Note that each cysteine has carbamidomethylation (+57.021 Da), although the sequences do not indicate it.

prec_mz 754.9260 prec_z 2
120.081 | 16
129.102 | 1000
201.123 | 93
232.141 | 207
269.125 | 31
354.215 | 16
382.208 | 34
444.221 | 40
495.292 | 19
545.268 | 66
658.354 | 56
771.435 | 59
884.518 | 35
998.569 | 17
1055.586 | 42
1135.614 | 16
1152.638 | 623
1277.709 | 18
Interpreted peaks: 201.12 = a2; 232.14 = y2; 269.13 = int(PGN); 382.21 = int(PGNL); 444.22 = y4; 495.29 = int(PGNLL); 545.27 = y5; 658.35 = y6; 771.44 = y7; 884.52 = y8; 998.57 = y9; 1055.59 = y10; 1135.61 = y11-NH3; 1152.64 = y11; 1277.71 = b12
Peptide: DIKPGNLLITPDGR, 0.99
Formula: C66H113N19O21; Calculated mass: 1507.8358 Da; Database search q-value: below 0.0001; Measured neutral mass: 1507.837 Da; Order not shown by the fragments: D1-K3, P11-D12, G13-R14

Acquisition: The sample was prepared from Microbacterium sp. Sample details: strain: HG3. Digestion: trypsin. MS used: Q Exactive HF.